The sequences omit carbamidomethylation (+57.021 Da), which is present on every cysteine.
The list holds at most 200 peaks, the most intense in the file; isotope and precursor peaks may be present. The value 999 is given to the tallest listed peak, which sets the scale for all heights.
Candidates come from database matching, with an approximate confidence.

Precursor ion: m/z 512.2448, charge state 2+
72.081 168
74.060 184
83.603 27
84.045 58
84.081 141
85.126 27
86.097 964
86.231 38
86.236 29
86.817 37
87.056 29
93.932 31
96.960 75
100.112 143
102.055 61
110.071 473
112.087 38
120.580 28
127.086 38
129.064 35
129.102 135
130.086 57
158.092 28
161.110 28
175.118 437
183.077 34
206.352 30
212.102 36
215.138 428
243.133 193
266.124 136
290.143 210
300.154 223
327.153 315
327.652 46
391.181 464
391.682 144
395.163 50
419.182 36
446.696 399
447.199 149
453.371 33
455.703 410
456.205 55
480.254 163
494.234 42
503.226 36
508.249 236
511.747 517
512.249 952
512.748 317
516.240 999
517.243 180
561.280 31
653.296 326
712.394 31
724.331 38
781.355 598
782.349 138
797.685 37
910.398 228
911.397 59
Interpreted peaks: 84.045 -> E-H2O immonium, 86.097 -> L/I immonium, 102.055 -> E immonium, 110.071 -> H immonium, 112.087 -> R-NH3 immonium, 129.064 -> int. GA, 158.092 -> y1-NH3, 175.118 -> y1, 215.138 -> a2, 243.133 -> b2, 266.124 -> int. GAH, 290.143 -> y2, 300.154 -> b3, 327.153 -> y5++, 327.652 -> y5++ 13C, 391.181 -> y7++, 391.682 -> y7++ 13C, 395.163 -> int. EGAH, 446.696 -> y8-H2O++, 447.199 -> y8-H2O++ 13C, 455.703 -> y8++, 456.205 -> y8++ 13C, 480.254 -> a5, 508.249 -> b5, 516.240 -> y4, 517.243 -> y4 13C, 653.296 -> y5, 724.331 -> y6, 781.355 -> y7, 910.398 -> y8, 911.397 -> y8 13C
Leading candidate: IEGAHPEDR
ID confidence: 99%
PTMs: none | Precursor mass error: -3.0 ppm | Explained intensity: 70% | Backbone bonds with an ion: 7 of 8 | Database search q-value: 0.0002 | Protein's organism: Homo sapiens | Neutral mass: 1022.475 Da | Order not shown by the fragments: P6-E7

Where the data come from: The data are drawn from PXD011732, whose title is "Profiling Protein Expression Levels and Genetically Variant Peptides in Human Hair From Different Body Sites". Source organism: Homo sapiens. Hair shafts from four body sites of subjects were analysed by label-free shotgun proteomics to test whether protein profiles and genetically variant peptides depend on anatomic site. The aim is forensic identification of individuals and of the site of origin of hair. The protein sample was treated with trypsin for digestion. The measurements used Q Exactive as the mass spectrometer and HCD for fragmentation.